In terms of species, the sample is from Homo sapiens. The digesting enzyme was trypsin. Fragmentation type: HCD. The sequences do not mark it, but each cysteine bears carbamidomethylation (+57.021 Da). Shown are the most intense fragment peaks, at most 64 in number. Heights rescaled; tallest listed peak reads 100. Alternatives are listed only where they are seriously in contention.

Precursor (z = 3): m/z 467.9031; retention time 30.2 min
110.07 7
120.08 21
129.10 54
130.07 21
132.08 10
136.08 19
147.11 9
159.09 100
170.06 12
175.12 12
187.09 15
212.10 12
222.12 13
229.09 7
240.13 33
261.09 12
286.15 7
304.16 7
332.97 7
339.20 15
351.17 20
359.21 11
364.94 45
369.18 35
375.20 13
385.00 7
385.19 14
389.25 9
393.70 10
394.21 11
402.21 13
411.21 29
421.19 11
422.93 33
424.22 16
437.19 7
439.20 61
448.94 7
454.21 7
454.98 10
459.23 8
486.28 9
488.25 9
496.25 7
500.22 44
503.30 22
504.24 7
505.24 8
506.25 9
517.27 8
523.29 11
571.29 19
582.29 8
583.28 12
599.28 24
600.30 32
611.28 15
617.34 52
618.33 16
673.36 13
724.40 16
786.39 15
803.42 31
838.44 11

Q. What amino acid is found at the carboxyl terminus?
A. K, that is, lysine.

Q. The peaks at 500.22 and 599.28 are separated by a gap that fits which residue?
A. Peak-to-peak difference 99.06; matches valine (V), residue mass 99.07.

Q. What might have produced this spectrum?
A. [Gln->pyro-Glu]-QKEMVWNNNKK - confident, 99%

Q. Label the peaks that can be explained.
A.
mz,ion
147.11,y1
389.25,y3
503.30,y4
617.34,y5
803.42,y6
402.21,y6++
517.27,y8++
240.13,b2
369.18,b3
500.22,b4
599.28,b5
129.10,y1-H2O
786.39,y6-NH3
393.70,y6-NH3++
222.12,b2-H2O
351.17,b3-H2O
571.29,a5
229.09,int. NN
261.09,int. EM
159.09,imm(W)

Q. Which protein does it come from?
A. Cilia- and flagella-associated protein 45 (CFAP45, Q9UL16), residues 151 to 161.

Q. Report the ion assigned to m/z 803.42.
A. m/z 803.42 is labelled y6, which refers to the last 6 residues (WNNNKK), charge 1+.

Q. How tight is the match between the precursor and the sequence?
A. Theoretical m/z 467.9030; mass error +0.3 ppm.

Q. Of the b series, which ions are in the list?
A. b2, b3, b4 and b5.